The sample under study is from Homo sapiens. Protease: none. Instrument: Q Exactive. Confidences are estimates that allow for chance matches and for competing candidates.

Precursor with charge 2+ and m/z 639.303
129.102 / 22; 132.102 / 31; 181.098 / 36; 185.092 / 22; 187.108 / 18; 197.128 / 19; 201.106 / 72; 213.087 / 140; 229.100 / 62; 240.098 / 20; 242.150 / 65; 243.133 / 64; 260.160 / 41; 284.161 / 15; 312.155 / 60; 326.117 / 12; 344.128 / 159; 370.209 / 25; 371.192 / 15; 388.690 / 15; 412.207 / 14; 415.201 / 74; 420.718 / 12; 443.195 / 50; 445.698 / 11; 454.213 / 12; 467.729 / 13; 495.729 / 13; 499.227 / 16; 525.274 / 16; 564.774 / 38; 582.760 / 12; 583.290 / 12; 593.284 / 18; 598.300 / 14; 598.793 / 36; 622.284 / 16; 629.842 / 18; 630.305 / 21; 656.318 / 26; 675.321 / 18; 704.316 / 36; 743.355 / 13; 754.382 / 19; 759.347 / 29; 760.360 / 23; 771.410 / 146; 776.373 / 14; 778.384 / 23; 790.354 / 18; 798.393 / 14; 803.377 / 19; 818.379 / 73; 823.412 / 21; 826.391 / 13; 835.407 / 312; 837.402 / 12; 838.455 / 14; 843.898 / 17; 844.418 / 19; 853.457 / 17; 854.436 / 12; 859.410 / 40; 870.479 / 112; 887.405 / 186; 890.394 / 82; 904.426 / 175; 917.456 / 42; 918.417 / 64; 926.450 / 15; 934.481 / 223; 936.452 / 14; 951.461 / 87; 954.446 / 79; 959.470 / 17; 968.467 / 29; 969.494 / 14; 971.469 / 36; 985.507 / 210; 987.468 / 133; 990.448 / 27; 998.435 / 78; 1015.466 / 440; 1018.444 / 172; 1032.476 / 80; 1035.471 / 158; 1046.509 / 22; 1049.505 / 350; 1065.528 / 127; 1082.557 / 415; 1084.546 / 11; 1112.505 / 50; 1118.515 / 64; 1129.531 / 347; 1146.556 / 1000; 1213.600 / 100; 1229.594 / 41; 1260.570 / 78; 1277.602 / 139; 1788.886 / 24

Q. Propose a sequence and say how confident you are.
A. {"MPDVGRSM(+15.99)QQL": 0.99}

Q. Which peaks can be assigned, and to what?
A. {"y1": 132.102, "y2": 260.160, "y5": 622.284, "y6": 778.384, "y7": 835.407, "y8": 934.481, "y9": 1049.505, "y10": 1146.556, "b2": 229.100, "b3": 344.128, "b4": 443.195, "b6": 656.318, "b7": 743.355, "b8": 890.394, "b8++": 445.698, "b9": 1018.444, "y2-H2O": 242.150, "y2-NH3": 243.133, "y3-H2O": 370.209, "y3-NH3": 371.192, "y7-CH4SO": 771.410, "y7-NH3": 818.379, "y8-CH4SO": 870.479, "y8-NH3": 917.456, "y9-CH4SO": 985.507, "y9-NH3": 1032.476, "y10-CH4SO": 1082.557, "y10-NH3": 1129.531, "y10-H2O++": 564.774, "b3-H2O": 326.117, "b8-CH4SO": 826.391, "b9-CH4SO": 954.446, "a2": 201.106, "a4": 415.201, "a9": 990.448, "prec-H2O++": 630.305, "prec": 1277.602, "internal PD-CO": 185.092, "internal PD": 213.087, "internal PDV": 312.155, "internal PDVGR": 525.274}

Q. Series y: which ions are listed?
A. y1, y2, y5, y6, y7, y8, y9 and y10.

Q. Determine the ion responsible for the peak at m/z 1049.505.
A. The ion y9 accounts for m/z 1049.505: the last 9 residues (DVGRSMQQL), charge 1+.

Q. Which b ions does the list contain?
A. b2, b3, b4, b6, b7, b8 and b9.